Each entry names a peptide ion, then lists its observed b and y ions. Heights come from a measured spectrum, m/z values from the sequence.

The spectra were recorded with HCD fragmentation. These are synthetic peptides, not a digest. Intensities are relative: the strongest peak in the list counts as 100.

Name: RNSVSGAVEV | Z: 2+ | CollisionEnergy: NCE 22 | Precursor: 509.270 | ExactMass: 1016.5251
mz	RA	label
118.086	21	y1
247.129	44	y2
271.151	1	b2
301.156	1	b6++
336.675	25	b7++
346.197	9	y3
358.183	1	b3
386.209	61	b8++
417.234	1	y4
450.730	68	b9++
457.252	10	b4
474.256	1	y5
544.284	5	b5
561.288	3	y6
601.305	4	b6
660.356	1	y7
672.342	53	b7
747.388	1	y8
771.411	100	b8
900.453	33	b9

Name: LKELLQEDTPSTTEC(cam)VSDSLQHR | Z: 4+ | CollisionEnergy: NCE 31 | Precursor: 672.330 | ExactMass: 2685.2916
mz	RA	label
175.119	17	y1
242.186	11	b2
312.178	9	y2
440.236	13	y3
484.313	11	b4
485.266	9	b8++
535.790	7	b9++
539.583	30	y14+++
551.259	7	y9++
597.397	10	b5
640.353	32	y5
666.304	26	y11++
716.828	12	y12++
725.456	9	b6
755.379	17	y6
760.344	14	y13++
793.401	7	b14++
808.870	100	y14++
842.411	38	y7
859.394	12	y15++
916.908	9	y16++
941.480	12	y8
969.525	12	b8
1070.573	14	b9
1101.511	11	y9
1230.553	7	y10

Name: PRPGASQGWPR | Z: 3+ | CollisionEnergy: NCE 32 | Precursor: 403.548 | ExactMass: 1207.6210
mz	RA	label
136.589	3	y2++
175.119	25	y1
204.621	4	b4++
229.629	1	y3++
240.140	10	b5++
254.161	53	b2
258.140	1	y4++
272.172	70	y2
283.656	8	b6++
347.685	3	b7++
376.196	2	b8++
408.235	20	b4
458.251	16	y3
478.241	1	y9++
479.272	47	b5
515.273	100	y4
556.291	3	y10++
566.305	16	b6
643.331	13	y5
694.363	3	b7
730.363	4	y6
751.385	9	b8
801.400	1	y7
858.422	3	y8